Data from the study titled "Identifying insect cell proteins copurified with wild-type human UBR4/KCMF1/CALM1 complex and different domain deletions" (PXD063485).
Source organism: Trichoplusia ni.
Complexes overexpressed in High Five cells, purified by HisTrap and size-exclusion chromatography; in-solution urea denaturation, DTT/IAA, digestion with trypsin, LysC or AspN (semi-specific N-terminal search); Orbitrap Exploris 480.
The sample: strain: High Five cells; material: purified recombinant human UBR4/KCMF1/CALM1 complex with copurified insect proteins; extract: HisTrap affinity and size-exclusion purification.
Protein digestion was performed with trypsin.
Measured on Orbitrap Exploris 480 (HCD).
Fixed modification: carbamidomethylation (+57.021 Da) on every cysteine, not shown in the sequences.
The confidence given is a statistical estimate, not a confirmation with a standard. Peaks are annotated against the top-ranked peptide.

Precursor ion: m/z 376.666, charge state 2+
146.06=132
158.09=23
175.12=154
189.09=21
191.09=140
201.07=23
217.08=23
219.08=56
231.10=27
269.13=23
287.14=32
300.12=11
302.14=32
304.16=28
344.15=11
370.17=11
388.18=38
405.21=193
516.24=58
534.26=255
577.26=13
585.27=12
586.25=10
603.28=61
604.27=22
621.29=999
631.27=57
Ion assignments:
534.26 → y5
621.29 → y6
219.08 → b2
516.24 → y5-H2O
603.28 → y6-H2O
302.14 → y6-H2O²⁺
201.07 → b2-H2O
191.09 → a2
Sequences that fit:
  MSGTNDK (favoured)
Measured neutral mass: 751.317 Da